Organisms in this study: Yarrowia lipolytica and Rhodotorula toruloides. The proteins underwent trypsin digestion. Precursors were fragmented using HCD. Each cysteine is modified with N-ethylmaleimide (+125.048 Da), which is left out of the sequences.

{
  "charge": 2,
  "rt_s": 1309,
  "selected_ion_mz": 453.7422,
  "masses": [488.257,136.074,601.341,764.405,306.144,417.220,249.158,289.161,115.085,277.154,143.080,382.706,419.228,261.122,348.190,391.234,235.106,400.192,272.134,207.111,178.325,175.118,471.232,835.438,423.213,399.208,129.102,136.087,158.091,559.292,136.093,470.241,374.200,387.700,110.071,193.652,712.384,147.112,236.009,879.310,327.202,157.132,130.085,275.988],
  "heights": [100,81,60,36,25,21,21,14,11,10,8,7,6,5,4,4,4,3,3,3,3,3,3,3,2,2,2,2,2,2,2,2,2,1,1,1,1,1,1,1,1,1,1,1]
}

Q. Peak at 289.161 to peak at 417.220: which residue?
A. Peak-to-peak difference 128.059; matches glutamine (Q), residue mass 128.059.

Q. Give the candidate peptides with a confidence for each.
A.
1. AAYLAQGGR: near certain, 99%

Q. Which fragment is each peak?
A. 175.118 [y1] | 289.161 [y3] | 417.220 [y4] | 488.257 [y5] | 601.341 [y6] | 764.405 [y7] | 382.706 [y7(2+)] | 835.438 [y8] | 143.080 [b2] | 306.144 [b3] | 419.228 [b4] | 158.091 [y1-NH3] | 272.134 [y3-NH3] | 399.208 [y4-H2O] | 400.192 [y4-NH3] | 471.232 [y5-NH3] | 115.085 [a2] | 391.234 [a4] | 207.111 [int. AY-CO] | 235.106 [int. AY] | 249.158 [int. YL-CO] | 277.154 [int. YL] | 348.190 [int. AYL] | 136.074 [immonium Y]

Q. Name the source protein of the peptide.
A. BY PROTMAP: gi|342319617|gb|EGU11564.1| putative Cyclin binding protein [Rhodotorula glutinis ATCC 204091] (FGENESH: predicted gene_6.109, A0A0K3CJJ1, Rhodotorula toruloides), residues 430 to 438; it is shared, with other genes numbering 2.